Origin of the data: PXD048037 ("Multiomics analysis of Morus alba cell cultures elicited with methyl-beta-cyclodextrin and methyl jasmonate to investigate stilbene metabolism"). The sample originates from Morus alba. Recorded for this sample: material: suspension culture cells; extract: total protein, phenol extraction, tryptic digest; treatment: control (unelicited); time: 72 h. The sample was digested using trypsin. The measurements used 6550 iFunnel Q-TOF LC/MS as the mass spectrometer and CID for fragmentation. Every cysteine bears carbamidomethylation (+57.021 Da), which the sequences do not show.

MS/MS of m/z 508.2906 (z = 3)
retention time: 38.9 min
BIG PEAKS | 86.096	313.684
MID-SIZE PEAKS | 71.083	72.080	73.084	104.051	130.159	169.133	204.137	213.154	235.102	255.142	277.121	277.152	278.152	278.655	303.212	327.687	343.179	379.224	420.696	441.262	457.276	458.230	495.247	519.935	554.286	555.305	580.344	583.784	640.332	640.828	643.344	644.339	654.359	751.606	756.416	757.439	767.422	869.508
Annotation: V immonium 72.080, L/I immonium 86.096, y(2) 204.137, b(5)++ 278.152, b(6)++ 327.687, y(5) 457.276, b(4) 458.230, y(7) 643.344, b(6) 654.359, y(8) 756.416, y(9) 869.508
Potential peptides:
#1 TKNNPVIIGEPGVGK (confidence 0.50)
#2 TKNNPVLIGEPGVGK (confidence 0.50)
Precursor neutral mass: 1521.850 Da